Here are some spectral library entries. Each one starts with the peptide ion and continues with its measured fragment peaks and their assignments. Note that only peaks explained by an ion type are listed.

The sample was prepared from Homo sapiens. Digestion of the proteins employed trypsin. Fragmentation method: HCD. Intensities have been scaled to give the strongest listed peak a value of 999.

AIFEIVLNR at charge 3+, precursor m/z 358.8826
(120.081,159) "imm F"
(157.134,192) "a2"
(158.093,10) "y1-17"
(175.120,110) "y1"
(185.129,102) "b2"
(185.165,34) "internal IV-28"
(201.627,23) "y3^2"
(213.161,11) "internal IV"
(249.124,100) "internal FE-28"
(251.162,23) "y4^2"
(272.136,67) "y2-17"
(277.119,299) "internal FE"
(289.163,227) "y2"
(332.198,130) "b3"
(385.219,47) "y3-17"
(390.203,110) "internal IFE"
(402.247,999) "y3"
(433.246,61) "a4"
(461.240,358) "b4"
(501.316,314) "y4"
(546.333,44) "a5"
(574.324,68) "b5"
(614.400,160) "y5"
(725.435,22) "y6-18"
(743.443,54) "y6"
Confidence: 99%

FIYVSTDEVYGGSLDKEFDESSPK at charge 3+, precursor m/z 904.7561
(120.081,400) "imm F"
(136.076,261) "imm Y"
(217.079,39) "internal TD"
(233.164,999) "a2"
(235.144,212) "internal YV-28"
(244.165,152) "y2"
(245.078,35) "internal DE"
(261.159,462) "b2"
(263.140,46) "internal YV"
(331.196,41) "y3"
(424.223,246) "b3"
(433.154,43) "internal STDE"
(547.269,75) "y5"
(829.876,71) "y15^2"
(830.381,134) "y15^2 isotope"
(879.404,55) "y16^2"
(943.943,46) "y17^2"
(944.446,81) "y17^2 isotope"
(1001.447,107) "y18^2"
(1051.972,203) "y19^2"
(1095.491,621) "y20^2"
(1145.018,308) "y21^2"
(1226.561,617) "y22^2"
(1495.697,80) "y14"
(1496.700,84) "y14 isotope"
(1658.773,104) "y15"
Confidence: 99%